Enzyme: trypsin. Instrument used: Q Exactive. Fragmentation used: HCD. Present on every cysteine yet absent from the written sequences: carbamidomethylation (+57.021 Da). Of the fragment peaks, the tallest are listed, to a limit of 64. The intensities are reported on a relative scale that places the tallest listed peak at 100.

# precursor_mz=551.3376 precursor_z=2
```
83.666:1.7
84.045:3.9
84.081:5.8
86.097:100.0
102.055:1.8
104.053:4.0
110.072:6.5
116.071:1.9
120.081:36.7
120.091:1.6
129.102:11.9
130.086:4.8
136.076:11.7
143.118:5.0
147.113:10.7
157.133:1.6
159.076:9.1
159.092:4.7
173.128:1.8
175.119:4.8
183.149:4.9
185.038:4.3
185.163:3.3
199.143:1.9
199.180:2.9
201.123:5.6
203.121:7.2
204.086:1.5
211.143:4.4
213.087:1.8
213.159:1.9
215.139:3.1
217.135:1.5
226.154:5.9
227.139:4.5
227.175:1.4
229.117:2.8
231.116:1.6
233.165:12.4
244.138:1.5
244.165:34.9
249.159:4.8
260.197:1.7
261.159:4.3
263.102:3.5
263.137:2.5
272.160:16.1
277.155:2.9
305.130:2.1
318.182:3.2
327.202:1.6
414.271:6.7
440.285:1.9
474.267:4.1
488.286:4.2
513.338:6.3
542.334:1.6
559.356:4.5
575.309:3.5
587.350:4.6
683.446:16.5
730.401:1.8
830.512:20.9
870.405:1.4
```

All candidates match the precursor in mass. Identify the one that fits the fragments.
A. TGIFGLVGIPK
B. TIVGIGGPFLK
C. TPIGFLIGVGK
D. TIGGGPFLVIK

The answer is TGIFGLVGIPK, option A. Matched b and y fragment ions: 8 for A, 3 for B, 1 for C and 5 for D.

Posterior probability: 99%
Assigned peaks:
K-NH3 immonium	84.081
L/I immonium	86.097
F immonium	120.081
y1-H2O+	129.102
y1-NH3+	130.086
y1+	147.113
b2+	159.076
internal IP-CO	183.149
internal LV-CO	185.163
internal IP	211.143
internal LV	213.159
y2-H2O+	226.154
y2-NH3+	227.139
internal IF-CO	233.165
y2+	244.165
internal IF	261.159
b3+	272.160
internal GIF	318.182
internal GLVG	327.202
y4+	414.271
y5+	513.338
precursor-H2O++	542.334
y7+	683.446
y8+	830.512